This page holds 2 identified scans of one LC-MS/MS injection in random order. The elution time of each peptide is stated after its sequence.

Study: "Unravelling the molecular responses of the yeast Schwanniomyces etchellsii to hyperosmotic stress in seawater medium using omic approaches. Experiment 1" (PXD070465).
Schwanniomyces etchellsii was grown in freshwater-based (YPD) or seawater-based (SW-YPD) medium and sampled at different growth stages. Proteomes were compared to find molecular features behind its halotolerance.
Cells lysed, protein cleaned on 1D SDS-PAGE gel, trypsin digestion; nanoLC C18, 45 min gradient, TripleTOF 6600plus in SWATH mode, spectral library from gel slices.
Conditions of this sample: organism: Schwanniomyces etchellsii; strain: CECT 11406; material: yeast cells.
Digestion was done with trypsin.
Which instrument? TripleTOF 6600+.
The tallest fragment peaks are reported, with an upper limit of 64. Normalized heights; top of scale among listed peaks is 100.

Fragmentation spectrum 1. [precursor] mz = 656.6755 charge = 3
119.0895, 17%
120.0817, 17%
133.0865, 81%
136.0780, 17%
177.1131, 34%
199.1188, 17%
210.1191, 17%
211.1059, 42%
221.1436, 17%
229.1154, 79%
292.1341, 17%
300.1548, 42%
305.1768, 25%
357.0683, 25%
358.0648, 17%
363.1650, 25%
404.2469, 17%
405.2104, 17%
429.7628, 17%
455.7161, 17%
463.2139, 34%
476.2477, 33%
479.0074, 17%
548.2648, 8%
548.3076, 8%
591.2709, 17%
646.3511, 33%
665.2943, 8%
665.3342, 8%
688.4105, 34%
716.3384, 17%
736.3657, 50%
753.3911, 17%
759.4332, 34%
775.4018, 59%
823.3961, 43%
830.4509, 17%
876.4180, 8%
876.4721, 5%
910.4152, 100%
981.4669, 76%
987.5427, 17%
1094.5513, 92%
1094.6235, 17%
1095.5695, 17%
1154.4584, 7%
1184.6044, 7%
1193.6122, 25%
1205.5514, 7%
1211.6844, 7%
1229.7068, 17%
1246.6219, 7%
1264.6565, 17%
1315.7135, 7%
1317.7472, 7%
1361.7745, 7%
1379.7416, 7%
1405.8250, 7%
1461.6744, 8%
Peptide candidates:
- (+42.01)-SVAYQLAVIASSAC(+57.02)TVASK | secure
Ion assignments: 305.1768 y3; 404.2469 y4; 665.3342 y6; 736.3657 y7; 823.3961 y8; 910.4152 y9; 455.7161 y9++; 981.4669 y10; 1094.5513 y11; 1193.6122 y12; 1264.6565 y13; 753.3911 y15++; 229.1154 b2; 300.1548 b3; 463.2139 b4; 591.2709 b5; 775.4018 b7; 987.5427 b9; 1246.6219 y13-H2O; 211.1059 b2-H2O; 363.1650 internal AYQ; 405.2104 internal YQL; 476.2477 internal AYQL; 136.0780 imm. Y
Elution time: 42.7 minutes

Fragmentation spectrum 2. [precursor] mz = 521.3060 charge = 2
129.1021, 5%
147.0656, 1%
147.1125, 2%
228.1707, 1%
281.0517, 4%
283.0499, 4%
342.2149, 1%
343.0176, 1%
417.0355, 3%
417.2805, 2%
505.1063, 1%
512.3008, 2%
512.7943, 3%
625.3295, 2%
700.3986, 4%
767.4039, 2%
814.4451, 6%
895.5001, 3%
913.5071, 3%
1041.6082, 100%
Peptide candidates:
- KVNPADAAKK | secure
Ion assignments: 147.1125 y1; 417.2805 y4; 700.3986 y7; 814.4451 y8; 913.5071 y9; 228.1707 b2; 342.2149 b3; 625.3295 b6; 767.4039 b8; 895.5001 b9; 129.1021 y1-H2O; 512.3008 prec-H2O++; 512.7943 prec-NH3++; 1041.6082 prec
Elution time: 4.0 minutes